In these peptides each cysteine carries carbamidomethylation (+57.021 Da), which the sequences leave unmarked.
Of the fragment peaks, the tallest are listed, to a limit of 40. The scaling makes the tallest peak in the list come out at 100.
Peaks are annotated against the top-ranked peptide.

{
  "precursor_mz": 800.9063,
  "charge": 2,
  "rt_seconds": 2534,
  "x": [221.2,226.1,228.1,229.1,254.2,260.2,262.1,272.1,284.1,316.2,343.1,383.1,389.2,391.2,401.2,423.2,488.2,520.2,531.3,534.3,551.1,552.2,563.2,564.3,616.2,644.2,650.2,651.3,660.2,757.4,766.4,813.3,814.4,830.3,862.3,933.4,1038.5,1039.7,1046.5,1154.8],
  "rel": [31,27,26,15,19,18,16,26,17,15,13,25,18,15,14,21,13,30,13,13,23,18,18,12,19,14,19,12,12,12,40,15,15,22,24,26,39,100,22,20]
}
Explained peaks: {"y2 +LK": 260.2, "y3 +Y": 423.2, "y4 +Q": 551.1, "y5 +V": 650.2, "y6 +Y": 813.3, "y8 +PQ": 1038.5, "y8++": 520.2, "b2 +YG": 221.2, "b5 +LND": 563.2, "b6 +P": 660.2, "y4-NH3": 534.3, "b3-H2O": 316.2, "b8-H2O": 933.4}
Match: YGLNDPQYVQYLK, secure, 99%
PTMs: none
Calculated mass: 1599.7933 Da
Matched intensity: 32%
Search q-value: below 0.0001
Source protein: Oligopeptide transport system permease protein AppB (appB, P42062)
Neutral mass: 1599.798 Da

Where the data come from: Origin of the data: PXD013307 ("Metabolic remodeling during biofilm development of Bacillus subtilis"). The sample analysed here came from Bacillus subtilis subsp. subtilis NCIB 3610 = ATCC 6051 = DSM 10. Recorded for this sample: strain: NCIB 3610; material: pellicle biofilm cells; time: 28 h. The proteins underwent trypsin digestion. Peptide fragmentation: HCD. Fragment tolerance: 0.5 m/z.